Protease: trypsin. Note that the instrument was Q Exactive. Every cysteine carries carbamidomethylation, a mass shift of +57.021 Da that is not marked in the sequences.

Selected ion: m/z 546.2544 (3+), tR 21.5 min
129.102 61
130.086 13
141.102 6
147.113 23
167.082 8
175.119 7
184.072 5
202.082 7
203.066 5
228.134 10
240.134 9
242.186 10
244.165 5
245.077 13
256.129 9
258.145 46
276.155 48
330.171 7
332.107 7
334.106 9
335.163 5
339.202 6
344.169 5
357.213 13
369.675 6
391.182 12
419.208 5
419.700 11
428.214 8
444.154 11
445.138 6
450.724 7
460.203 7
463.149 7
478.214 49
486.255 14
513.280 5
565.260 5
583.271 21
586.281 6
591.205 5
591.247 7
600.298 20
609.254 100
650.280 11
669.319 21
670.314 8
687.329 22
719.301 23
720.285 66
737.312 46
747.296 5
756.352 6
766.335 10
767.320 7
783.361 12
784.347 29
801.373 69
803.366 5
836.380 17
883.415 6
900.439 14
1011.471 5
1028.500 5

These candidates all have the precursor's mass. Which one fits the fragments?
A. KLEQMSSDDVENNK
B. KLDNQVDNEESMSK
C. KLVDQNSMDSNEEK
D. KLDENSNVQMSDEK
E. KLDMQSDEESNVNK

D, which is KLDENSNVQMSDEK.

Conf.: 99%
Peak annotations: [(129.102, "y1-18"), (130.086, "y1-17"), (147.113, "y1"), (184.072, "internal NS-18"), (202.082, "internal NS"), (203.066, "internal SD"), (228.134, "internal VQ"), (242.186, "b2"), (245.077, "internal DE"), (258.145, "y2-18"), (276.155, "y2"), (332.107, "internal SDE"), (334.106, "internal MSD"), (335.163, "b6-18^2"), (339.202, "b3-18"), (344.169, "b6^2"), (357.213, "b3"), (391.182, "y3"), (450.724, "b8^2"), (460.203, "y4-18"), (463.149, "internal MSDE"), (478.214, "y4"), (486.255, "b4"), (583.271, "b5-17"), (591.247, "y5-18"), (600.298, "b5"), (609.254, "y5"), (669.319, "b6-18"), (687.329, "b6"), (719.301, "y6-18"), (720.285, "y6-17"), (737.312, "y6"), (783.361, "b7-18"), (784.347, "b7-17"), (801.373, "b7"), (836.380, "y7"), (883.415, "b8-17"), (900.439, "b8"), (1011.471, "b9-17"), (1028.500, "b9")]